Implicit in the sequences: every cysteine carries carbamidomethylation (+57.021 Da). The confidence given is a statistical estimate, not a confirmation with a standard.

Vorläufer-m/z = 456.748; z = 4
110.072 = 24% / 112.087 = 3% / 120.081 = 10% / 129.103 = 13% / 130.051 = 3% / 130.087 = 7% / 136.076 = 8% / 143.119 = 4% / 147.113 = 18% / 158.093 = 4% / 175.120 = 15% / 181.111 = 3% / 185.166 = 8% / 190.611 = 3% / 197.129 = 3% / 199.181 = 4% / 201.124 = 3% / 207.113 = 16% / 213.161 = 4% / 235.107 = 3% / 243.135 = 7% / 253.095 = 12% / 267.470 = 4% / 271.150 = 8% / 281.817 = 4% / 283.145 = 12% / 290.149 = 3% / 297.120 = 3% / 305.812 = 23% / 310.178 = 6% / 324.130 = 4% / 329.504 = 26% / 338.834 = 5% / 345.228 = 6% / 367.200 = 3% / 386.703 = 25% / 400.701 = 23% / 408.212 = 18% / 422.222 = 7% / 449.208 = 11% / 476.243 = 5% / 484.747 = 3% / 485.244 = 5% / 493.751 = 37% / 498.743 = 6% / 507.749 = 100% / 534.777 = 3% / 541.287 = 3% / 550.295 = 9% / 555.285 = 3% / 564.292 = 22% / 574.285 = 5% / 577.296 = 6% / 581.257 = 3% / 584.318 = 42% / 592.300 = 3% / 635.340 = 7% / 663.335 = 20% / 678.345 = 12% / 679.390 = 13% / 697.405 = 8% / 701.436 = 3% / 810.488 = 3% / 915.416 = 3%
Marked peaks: 147.113: y1+, 310.178: y2+, 507.749: y9++, 564.292: y10++, 635.340: y12++, 243.135: b2+, 697.405: b7+, 810.488: b8+, 129.103: y1-H2O+, 130.087: y1-NH3+, 498.743: y9-H2O++, 555.285: y10-H2O++, 679.390: b7-H2O+, 112.087: R-NH3 immonium, 120.081: F immonium, 136.076: Y immonium
Top hit: IEGRVAALQTAADAFYK
Probability correct: 90%
Formula: C82H130N22O25; Calculated monoisotopic mass: 1822.9577 Da; Bonds covered: 6 of 16; Observed mass: 1822.963 Da; Stretches of unproven order: I1-E2, G3-V5, Q9-F15

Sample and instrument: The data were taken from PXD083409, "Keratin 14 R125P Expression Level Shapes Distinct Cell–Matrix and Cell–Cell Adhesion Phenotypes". The origin of the sample is Homo sapiens. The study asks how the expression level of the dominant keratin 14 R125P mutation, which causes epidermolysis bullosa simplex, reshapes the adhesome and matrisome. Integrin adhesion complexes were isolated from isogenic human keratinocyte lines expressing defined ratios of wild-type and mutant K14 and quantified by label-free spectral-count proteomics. Conditions of this sample: material: integrin adhesion complexes from keratinocytes; time: 72 h culture; extract: DTBP-crosslinked integrin adhesion complex isolation, in-gel trypsin digestion. The enzyme used for digestion was trypsin. Acquisition was done on Q Exactive HF.